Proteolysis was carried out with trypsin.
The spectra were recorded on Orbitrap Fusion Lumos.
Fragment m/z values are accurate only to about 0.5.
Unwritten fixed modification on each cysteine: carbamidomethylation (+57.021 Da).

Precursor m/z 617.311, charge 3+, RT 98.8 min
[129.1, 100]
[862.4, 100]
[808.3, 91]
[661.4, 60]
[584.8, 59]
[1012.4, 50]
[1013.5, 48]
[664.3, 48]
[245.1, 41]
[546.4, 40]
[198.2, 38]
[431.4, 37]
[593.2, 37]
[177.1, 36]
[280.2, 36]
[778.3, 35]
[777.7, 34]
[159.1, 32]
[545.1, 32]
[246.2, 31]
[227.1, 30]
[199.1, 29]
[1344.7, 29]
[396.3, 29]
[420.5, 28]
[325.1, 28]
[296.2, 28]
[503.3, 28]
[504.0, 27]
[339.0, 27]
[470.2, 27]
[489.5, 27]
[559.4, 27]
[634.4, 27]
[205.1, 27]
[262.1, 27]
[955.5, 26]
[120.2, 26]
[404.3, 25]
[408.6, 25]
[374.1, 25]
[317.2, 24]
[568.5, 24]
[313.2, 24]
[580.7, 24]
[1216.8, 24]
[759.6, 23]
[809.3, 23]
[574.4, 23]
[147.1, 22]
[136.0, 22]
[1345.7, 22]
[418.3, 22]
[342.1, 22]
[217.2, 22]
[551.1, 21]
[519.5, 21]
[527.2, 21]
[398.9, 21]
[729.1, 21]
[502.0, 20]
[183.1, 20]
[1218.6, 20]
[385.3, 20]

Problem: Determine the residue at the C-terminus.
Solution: K = lysine.

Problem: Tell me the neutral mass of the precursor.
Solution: 1848.911 Da. Working: subtract the proton mass 1.00728 from the m/z, then multiply by 3.

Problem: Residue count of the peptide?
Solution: 16 residues long.

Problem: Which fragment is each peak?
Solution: y1 +K 147.1 | y4 +PSS 418.3 | y5 +R 574.4 | y6 +S 661.4 | y7 +F 808.3 | y8 +F 955.5 | y9 +G 1012.4 | y10 2+ +F 580.7 | y11 +G 1216.8 | y12 +Q 1344.7 | y14 2+ +PL 778.3 | b2 +KS[+79.9663] 296.2 | b5 +PLQ 634.4 | y1-H2O 129.1 | y2-NH3 217.2 | b2-H3PO4 198.2 | b6-H3PO4 593.2 | b10-H3PO4 2+ 546.4 | p-H3PO4 3+ 584.8 | imm(F) 120.2 | y7 13C 809.3 | y12 13C 1345.7

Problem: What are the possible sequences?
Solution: KS[+79.9663]PLQGFGFFSRPSSK (very strong, 99%)

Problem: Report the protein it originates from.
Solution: RHO1 GDP-GTP exchange protein 2 (ROM2, P51862), residues 222 to 237.

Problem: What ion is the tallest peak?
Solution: m/z 129.1 is y1-H2O: the last residue (K), charge 1+ after loss of water.

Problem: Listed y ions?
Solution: y1, y4, y5, y6, y7, y8, y9, y10, y11, y12 and y14.